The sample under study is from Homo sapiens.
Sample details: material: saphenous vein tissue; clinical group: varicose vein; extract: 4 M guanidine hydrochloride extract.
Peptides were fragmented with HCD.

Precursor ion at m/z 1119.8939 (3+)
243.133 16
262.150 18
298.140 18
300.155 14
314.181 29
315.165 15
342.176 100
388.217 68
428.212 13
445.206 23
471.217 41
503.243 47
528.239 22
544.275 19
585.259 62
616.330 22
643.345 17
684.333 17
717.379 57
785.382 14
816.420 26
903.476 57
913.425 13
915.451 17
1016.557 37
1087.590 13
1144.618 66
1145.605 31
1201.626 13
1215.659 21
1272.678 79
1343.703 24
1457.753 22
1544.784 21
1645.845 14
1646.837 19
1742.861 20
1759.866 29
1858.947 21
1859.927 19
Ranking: {"[Carbamyl]-GAGLEGGVTGNPAEFVVNTSNAGAGALSVTIDGPSK": "high"}
PTMs: carbamylation on the N-terminus; Calculated mass: 3356.6484 Da; Mass error: +3.4 ppm; Intensity explained: 89%; Backbone bonds with an ion: 23 of 35; Protein match: Filamin-A (FLNA, P21333); Observed mass: 3356.660 Da; Residues the ladder does not order: G1-L4, G10-N11, P12-V16, S28-V29, G33-K36
What each peak is: {"int(LE)": 243.133, "int(PAE)": 298.140, "y6-NH3²⁺": 300.155, "a4": 314.181, "int(VNT)": 315.165, "b4": 342.176, "y4": 388.217, "int(PAEF)": 445.206, "b5": 471.217, "y5": 503.243, "b6": 528.239, "int(PAEFV)": 544.275, "b7": 585.259, "y6": 616.330, "int(PAEFVV)": 643.345, "b8": 684.333, "y7": 717.379, "b9": 785.382, "y9": 903.476, "y10": 1016.557, "y11": 1087.590, "y12": 1144.618, "y25²⁺": 1201.626, "y13": 1215.659, "y14": 1272.678, "y15": 1343.703, "y16": 1457.753, "y17": 1544.784, "y18": 1645.845, "y18 iso1": 1646.837, "y19-NH3": 1742.861, "y19": 1759.866, "y20": 1858.947}